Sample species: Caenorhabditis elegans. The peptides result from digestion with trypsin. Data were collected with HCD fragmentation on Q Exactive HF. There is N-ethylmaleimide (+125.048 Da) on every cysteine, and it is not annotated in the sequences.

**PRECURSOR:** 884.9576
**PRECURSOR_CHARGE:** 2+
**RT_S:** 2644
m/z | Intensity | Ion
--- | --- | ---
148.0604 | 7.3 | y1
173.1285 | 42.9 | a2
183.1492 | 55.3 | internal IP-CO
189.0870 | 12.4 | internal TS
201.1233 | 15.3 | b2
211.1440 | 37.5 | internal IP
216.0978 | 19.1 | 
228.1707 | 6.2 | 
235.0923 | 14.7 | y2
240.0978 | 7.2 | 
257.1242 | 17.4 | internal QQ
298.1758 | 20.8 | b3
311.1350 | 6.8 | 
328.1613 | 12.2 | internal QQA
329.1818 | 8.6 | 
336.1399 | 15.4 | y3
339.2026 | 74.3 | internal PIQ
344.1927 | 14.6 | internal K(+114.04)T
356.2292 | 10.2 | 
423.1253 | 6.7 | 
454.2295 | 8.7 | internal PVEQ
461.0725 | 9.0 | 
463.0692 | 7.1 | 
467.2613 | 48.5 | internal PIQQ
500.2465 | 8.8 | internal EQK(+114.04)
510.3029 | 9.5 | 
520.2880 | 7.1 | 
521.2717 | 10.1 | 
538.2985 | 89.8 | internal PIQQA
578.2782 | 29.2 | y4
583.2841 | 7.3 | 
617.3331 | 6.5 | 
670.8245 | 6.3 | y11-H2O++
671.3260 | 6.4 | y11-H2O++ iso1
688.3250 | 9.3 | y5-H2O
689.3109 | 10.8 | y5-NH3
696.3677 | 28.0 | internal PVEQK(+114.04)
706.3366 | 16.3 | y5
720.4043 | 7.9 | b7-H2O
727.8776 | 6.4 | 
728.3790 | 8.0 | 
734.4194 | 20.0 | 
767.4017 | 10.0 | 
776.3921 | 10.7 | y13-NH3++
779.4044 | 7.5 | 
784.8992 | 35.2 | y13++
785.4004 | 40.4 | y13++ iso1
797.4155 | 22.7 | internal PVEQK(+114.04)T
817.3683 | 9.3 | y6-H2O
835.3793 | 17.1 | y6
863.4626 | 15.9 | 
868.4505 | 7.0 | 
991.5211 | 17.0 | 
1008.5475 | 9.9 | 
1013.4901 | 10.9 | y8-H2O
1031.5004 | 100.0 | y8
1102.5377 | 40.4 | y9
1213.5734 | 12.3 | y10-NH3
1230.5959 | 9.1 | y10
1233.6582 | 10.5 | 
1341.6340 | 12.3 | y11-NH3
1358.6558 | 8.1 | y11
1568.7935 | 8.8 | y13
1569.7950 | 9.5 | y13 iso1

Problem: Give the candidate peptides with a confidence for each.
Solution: SIPIQQAPVEQK(+114.04)TSE (confidence 99%)

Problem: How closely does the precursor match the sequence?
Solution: By calculation the m/z is 884.9574, which means an error of +0.2 ppm.